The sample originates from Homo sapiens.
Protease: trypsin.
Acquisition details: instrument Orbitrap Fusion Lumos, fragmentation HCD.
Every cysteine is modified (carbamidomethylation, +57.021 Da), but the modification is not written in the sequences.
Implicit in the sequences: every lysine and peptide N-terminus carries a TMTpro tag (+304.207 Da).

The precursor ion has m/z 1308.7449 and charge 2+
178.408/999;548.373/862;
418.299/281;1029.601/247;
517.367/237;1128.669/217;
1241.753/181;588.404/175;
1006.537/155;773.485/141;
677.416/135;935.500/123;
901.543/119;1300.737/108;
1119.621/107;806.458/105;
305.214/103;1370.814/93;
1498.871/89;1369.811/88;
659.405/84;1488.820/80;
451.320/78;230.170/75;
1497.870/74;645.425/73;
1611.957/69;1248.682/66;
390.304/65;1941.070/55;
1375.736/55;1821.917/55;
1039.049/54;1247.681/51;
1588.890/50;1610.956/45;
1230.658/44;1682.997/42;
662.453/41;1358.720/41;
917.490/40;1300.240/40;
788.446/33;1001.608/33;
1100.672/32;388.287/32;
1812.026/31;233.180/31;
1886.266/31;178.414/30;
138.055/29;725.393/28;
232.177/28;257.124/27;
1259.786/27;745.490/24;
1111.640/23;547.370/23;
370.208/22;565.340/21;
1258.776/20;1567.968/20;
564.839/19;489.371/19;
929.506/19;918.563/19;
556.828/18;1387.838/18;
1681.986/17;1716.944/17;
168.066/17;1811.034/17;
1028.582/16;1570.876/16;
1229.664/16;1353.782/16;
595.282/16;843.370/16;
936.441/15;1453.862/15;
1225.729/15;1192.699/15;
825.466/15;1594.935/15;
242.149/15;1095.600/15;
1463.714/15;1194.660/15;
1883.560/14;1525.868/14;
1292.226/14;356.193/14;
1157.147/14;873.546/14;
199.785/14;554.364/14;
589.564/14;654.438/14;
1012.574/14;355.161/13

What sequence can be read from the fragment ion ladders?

Neutral mass 2615.475 Da (precursor m/z 1308.7449, 2+).

The y ladder begins at 19.018 (water plus a proton) and is read from the C-terminus:
y1 451.320: +432.302 = K(+304.21)
y2 548.373: +97.053 = P
y3 677.416: +129.043 = E
y4 806.458: +129.042 = E
y5 935.500: +129.042 = E
y6 1006.537: +71.037 = A
y7 1119.621: +113.084 = L/I
y8 1247.681: +128.060 = Q
y9 1375.736: +128.055 = Q
y10 1488.820: +113.084 = L/I
Between the last y ion and the whole peptide (MH+): 1127.66 = an open gap

We read the b series from the N-terminus, starting from a proton (1.007):
b1 418.299: +417.292 = L/I with the terminal +304.21
b2 517.367: +99.068 = V
b3 588.404: +71.037 = A
b4 645.425: +57.021 = G
b5 773.485: +128.060 = Q
b6 901.543: +128.058 = Q
b7 1029.601: +128.058 = Q
b8 1128.669: +99.068 = V
b9 1241.753: +113.084 = L/I
b10 1369.811: +128.058 = Q
b11 1497.870: +128.059 = Q
b12 1610.956: +113.086 = L/I
b13 1681.986: +71.030 = A
b14 1811.034: +129.048 = E

The peptide that matches is LVAGQQQVLQQLAEEEPK, with a calculated mass of 2615.478 Da. The mass differences alone cannot distinguish L from I.

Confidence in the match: confident, 99%
Fragment annotation:
| m/z | ion |
|---|---|
| 242.149 | internal LQ |
| 257.124 | internal QQ |
| 305.214 | tag ion |
| 356.193 | internal QQV |
| 370.208 | internal LQQ |
| 390.304 | a1 |
| 418.299 | b1 |
| 451.320 | y1 |
| 489.371 | a2 |
| 517.367 | b2 |
| 548.373 | y2 |
| 588.404 | b3 |
| 645.425 | b4 |
| 659.405 | y3-H2O |
| 677.416 | y3 |
| 745.490 | a5 |
| 773.485 | b5 |
| 788.446 | y4-H2O |
| 806.458 | y4 |
| 873.546 | a6 |
| 901.543 | b6 |
| 917.490 | y5-H2O |
| 935.500 | y5 |
| 1001.608 | a7 |
| 1006.537 | y6 |
| 1012.574 | b7-NH3 |
| 1029.601 | b7 |
| 1100.672 | a8 |
| 1111.640 | b8-NH3 |
| 1119.621 | y7 |
| 1128.669 | b8 |
| 1229.664 | y8-H2O |
| 1230.658 | y8-NH3 |
| 1241.753 | b9 |
| 1247.681 | y8 |
| 1248.682 | y8 iso1 |
| 1300.240 | p-NH3++ |
| 1300.737 | p-NH3++ iso1 |
| 1358.720 | y9-NH3 |
| 1369.811 | b10 |
| 1370.814 | b10 iso1 |
| 1375.736 | y9 |
| 1488.820 | y10 |
| 1497.870 | b11 |
| 1498.871 | b11 iso1 |
| 1570.876 | y11-NH3 |
| 1610.956 | b12 |
| 1611.957 | b12 iso1 |
| 1681.986 | b13 |
| 1811.034 | b14 |
| 1812.026 | b14 iso1 |